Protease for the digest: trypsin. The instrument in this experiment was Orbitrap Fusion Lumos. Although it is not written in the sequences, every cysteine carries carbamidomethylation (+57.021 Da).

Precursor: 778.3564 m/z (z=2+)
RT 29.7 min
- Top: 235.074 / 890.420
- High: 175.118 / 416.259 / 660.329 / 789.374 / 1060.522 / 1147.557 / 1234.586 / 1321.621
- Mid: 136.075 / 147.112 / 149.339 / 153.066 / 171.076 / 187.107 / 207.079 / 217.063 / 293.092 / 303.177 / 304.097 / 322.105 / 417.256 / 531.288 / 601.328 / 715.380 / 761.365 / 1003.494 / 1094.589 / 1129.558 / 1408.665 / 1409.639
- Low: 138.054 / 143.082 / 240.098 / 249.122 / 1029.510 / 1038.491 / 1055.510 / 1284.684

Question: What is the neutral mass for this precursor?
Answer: From (m/z − 1.00728) × 2 we get 1554.698 Da.

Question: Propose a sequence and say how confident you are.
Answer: M[+15.9949]SSSSGLTEEDLQR 0.90

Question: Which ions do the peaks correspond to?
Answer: b2-CH4SO 171.076, y1 175.118, a2 207.079, b2-H2O 217.063, b2 235.074, y2 303.177, b3-H2O 304.097, b3 322.105, y3 416.259, y4 531.288, y5 660.329, y6 789.374, y7 890.420, y8 1003.494, y9 1060.522, y10 1147.557, y11 1234.586, y12 1321.621, y13 1408.665

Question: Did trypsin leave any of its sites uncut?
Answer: None present.